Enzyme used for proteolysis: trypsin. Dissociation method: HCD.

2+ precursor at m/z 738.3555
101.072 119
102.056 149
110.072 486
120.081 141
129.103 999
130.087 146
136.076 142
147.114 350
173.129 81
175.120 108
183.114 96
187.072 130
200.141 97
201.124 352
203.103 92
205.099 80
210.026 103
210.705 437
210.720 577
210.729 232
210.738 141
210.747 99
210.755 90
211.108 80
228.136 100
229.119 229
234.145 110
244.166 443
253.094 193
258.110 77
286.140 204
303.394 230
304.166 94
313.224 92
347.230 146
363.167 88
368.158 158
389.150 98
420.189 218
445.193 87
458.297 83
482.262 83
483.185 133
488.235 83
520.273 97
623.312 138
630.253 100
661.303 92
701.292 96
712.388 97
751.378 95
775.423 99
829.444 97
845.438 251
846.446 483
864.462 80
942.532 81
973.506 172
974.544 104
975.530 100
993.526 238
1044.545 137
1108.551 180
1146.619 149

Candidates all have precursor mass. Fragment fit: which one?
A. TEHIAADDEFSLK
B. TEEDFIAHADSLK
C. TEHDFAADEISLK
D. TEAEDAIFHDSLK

The answer is C, TEHDFAADEISLK. Matched b and y ions: 5 for A, 3 for B, 10 for C and 3 for D.

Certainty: 0.99
Marked peaks: y1 147.114; y3 347.230; y7 775.423; y9 993.526; y10 1108.551; y11++ 623.312; b3 368.158; b4 483.185; b5 630.253; b6 701.292; y1-H2O 129.103; y1-NH3 130.087; a2 203.103; internal-AAD 258.110; internal-DEIS 445.193; Imm-E 102.056; Imm-H 110.072; Imm-F 120.081